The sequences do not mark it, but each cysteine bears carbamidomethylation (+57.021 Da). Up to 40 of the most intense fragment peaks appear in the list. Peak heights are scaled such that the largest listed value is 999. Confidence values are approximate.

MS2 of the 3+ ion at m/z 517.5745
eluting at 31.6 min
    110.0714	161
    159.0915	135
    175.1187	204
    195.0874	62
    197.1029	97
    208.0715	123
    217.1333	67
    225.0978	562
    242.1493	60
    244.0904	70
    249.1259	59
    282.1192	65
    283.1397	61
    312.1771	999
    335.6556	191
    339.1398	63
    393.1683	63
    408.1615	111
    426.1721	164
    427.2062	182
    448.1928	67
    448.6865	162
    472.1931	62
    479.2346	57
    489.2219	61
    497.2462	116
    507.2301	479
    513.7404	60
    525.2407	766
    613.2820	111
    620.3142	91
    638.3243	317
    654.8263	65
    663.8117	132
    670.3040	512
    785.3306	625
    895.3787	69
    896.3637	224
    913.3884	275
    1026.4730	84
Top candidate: SHGGSVLQDGWDHR (99%)
Modifications: none; Explained intensity: 93%; Protein match: Lysozyme g-like protein 2 (LYG2, Q86SG7); Protein positions: 106-119
Peaks accounted for: 110.07: imm. H, 159.09: imm. W, 175.12: y1+, 195.09: internal HG, 197.10: a2+, 225.10: b2+, 242.15: internal LQ, 244.09: internal QD, 282.12: b3+, 312.18: y2+, 335.66: y5++, 339.14: b4+, 393.17: y6++, 408.16: b5-H2O+, 426.17: b5+, 427.21: y3+, 448.19: y7-H2O++, 448.69: y7-NH3++, 497.25: a6+, 507.23: b6-H2O+, 513.74: y8++, 525.24: b6+, 613.28: y4+, 620.31: b7-H2O+, 638.32: b7+, 663.81: y12++, 670.30: y5+, 785.33: y6+, 895.38: y7-H2O+, 896.36: y7-NH3+, 913.39: y7+, 1026.47: y8+

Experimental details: The sample originates from Homo sapiens. Note that fragmentation was by HCD.